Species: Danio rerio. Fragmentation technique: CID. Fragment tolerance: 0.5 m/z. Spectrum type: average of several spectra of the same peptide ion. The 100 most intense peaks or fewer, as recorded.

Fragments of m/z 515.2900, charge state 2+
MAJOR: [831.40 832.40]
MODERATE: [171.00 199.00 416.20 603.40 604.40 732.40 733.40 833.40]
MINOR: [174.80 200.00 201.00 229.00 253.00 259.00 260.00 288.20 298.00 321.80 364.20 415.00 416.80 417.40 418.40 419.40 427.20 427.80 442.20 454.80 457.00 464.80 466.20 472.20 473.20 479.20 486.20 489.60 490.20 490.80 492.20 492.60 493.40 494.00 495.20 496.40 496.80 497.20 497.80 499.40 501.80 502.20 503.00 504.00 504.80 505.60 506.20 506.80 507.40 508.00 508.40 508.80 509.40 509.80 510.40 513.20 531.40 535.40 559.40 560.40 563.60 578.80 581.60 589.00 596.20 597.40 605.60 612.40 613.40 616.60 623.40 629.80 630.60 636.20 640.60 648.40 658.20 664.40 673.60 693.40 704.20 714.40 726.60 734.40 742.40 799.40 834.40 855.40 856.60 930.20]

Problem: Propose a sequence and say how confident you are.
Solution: VVVEWELR - 99%

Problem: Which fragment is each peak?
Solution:
y6: 831.40
y6 iso1: 832.40
y5: 732.40
y4: 603.40
b2: 199.00
a2: 171.00
y5 iso1: 733.40
y4 iso1: 604.40
y6^2+: 416.20
b4: 427.20
b6: 742.40
y2: 288.20
b7: 855.40

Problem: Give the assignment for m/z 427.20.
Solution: That's b4 at m/z 427.20, in other words the first 4 residues (VVVE), charge 1+.